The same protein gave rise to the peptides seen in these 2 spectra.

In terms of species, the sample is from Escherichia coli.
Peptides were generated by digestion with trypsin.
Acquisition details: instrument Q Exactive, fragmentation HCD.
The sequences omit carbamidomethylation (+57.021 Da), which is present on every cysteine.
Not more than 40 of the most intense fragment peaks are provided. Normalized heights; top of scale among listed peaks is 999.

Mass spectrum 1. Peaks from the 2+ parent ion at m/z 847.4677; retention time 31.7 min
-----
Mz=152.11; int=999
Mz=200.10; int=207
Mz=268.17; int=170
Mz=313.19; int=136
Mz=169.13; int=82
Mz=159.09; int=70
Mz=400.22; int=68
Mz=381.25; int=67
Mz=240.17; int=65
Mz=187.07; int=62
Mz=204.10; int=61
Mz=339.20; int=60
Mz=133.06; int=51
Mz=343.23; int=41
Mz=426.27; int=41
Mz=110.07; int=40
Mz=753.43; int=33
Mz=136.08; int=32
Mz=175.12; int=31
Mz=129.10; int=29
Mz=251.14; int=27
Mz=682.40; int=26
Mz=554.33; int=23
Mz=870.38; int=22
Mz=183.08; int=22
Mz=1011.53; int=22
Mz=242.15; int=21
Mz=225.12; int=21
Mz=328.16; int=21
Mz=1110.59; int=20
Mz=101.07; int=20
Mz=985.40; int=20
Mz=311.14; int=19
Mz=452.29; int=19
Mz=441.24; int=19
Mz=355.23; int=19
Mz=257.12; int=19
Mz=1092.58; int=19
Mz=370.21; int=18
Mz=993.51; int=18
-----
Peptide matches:
1) AQIIQQAGNSVLAK(+68.03)AN (90%)
Interpreted peaks:
m/z 101.07: imm(Q)
m/z 133.06: y1
m/z 183.08: b2-NH3
m/z 187.07: y2-NH3
m/z 200.10: b2
m/z 204.10: y2
m/z 257.12: internal QAG
m/z 313.19: b3
m/z 328.16: internal QQA
m/z 339.20: internal AK(+68.03)A
m/z 355.23: internal QII
m/z 370.21: internal IQQ
m/z 381.25: internal LAK(+68.03)
m/z 400.22: y3
m/z 426.27: b4
m/z 441.24: internal IQQA
m/z 452.29: internal LAK(+68.03)A
m/z 554.33: b5
m/z 682.40: b6
m/z 753.43: b7
m/z 993.51: b10-H2O
m/z 1011.53: b10
m/z 1092.58: b11-H2O
m/z 1110.59: b11

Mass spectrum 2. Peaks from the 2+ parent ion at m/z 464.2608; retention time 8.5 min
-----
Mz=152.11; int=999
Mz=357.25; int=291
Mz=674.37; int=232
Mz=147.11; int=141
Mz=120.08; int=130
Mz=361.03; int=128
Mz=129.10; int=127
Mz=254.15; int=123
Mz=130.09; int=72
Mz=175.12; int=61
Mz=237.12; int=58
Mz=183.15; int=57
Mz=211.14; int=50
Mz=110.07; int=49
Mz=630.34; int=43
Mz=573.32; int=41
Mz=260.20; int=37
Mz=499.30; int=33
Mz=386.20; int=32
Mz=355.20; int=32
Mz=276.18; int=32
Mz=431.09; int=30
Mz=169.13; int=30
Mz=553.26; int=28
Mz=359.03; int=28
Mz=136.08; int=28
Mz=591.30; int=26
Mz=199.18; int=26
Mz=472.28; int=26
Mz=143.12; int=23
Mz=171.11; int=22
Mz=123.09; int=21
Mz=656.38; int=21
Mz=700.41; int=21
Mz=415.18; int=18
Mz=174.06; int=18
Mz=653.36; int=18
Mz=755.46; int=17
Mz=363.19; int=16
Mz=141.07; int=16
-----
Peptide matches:
1) GK(+68.03)TTDPLK (90%)
Interpreted peaks:
m/z 129.10: y1-H2O
m/z 130.09: y1-NH3
m/z 147.11: y1
m/z 237.12: b2-NH3
m/z 254.15: b2
m/z 260.20: y2
m/z 355.20: b3
m/z 357.25: y3
m/z 415.18: internal TTDP
m/z 472.28: y4
m/z 553.26: b5-H2O
m/z 573.32: y5
m/z 674.37: y6

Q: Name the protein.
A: Flagellin (fliC, P04949).

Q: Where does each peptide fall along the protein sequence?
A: GKTTDPLK (405-412), AQIIQQAGNSVLAKAN (471-486).

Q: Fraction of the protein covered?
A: 5%, that is 24 of 498 residues.